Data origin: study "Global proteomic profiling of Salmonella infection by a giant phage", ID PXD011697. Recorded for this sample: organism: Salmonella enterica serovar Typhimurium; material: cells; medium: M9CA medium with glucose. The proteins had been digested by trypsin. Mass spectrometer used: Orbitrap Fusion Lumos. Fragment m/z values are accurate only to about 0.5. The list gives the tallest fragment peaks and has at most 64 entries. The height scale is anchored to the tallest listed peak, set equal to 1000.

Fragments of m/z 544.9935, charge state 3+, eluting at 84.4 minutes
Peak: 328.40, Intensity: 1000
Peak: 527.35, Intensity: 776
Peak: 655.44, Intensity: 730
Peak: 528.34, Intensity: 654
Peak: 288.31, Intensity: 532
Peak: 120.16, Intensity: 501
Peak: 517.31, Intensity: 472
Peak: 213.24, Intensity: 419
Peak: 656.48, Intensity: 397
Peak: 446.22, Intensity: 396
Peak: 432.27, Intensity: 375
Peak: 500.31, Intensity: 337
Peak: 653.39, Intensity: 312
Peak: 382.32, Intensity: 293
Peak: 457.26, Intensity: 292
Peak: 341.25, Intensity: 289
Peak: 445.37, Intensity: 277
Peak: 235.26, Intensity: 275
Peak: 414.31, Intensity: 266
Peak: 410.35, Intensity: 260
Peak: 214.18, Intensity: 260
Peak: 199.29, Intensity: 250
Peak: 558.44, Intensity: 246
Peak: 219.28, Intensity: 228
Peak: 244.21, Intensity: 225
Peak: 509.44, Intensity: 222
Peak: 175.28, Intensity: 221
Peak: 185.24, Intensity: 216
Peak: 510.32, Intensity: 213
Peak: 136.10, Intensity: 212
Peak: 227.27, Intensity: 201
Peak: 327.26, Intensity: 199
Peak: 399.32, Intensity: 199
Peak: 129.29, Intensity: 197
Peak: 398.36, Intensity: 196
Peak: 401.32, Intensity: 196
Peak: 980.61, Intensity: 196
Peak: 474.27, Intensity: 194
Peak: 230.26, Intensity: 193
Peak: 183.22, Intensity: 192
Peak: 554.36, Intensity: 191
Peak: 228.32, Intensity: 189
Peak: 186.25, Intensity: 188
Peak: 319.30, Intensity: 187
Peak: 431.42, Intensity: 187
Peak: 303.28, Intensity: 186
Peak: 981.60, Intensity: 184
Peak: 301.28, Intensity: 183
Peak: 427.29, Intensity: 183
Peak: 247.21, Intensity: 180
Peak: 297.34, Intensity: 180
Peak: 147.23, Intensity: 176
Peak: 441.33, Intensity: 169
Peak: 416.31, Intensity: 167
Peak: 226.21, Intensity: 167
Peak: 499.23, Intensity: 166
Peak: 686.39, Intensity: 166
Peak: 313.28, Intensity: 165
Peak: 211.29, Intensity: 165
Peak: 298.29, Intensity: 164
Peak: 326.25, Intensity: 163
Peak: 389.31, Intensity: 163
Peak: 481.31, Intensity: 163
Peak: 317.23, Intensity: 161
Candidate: ILNVNVPDLPLAQVK, probability 98%
Monoisotopic mass: 1631.9610 Da
Matched intensity: 27%
Measured neutral mass: 1631.959 Da
Order not shown by the fragments: V4-N5, P7-L9, A12-V14
Peak assignments:
ion	m/z
y6^2	328.40
y6	655.44
y6+i	656.48
b6	653.39
b3	341.25
y4	445.37
a2	199.29
y5	558.44
b2	227.27
y9	980.61
b5	554.36
y4-H2O	427.29
y1	147.23
a3	313.28